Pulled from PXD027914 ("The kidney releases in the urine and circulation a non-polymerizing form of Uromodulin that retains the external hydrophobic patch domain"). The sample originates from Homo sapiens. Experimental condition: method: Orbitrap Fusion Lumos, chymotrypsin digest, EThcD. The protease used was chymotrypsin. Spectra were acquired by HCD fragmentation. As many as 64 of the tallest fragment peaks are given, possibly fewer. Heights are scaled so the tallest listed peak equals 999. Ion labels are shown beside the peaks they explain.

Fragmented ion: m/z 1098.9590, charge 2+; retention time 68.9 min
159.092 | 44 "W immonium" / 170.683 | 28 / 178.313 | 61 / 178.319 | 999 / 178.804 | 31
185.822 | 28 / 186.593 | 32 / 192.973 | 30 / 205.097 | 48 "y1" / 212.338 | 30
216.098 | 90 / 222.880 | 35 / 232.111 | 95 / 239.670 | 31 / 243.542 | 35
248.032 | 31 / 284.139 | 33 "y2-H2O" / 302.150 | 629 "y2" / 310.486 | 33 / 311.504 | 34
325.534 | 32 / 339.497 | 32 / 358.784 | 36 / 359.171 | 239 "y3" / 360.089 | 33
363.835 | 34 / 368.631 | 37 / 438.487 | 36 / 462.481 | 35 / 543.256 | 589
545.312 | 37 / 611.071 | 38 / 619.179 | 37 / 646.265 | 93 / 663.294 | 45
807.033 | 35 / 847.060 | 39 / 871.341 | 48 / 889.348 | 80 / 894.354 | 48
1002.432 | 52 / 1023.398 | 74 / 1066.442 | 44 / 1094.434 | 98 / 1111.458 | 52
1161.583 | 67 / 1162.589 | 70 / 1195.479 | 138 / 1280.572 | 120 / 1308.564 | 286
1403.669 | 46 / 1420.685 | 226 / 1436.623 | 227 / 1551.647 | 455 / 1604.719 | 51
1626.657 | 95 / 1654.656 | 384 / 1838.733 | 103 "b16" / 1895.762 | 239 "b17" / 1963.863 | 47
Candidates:
1) NDGLTMNYC[Carbamidomethyl]RNPDADTGPW | 0.85
PTMs: carbamidomethylation on C9 | Elemental formula: C91H133N27O33S2 | Calculated monoisotopic mass: 2195.9001 Da | Explained intensity: 19% | Bonds covered: 3 of 18 | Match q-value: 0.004 | Protein match: Apolipoprotein(a) (LPA, P08519) | Residues: 1657-1675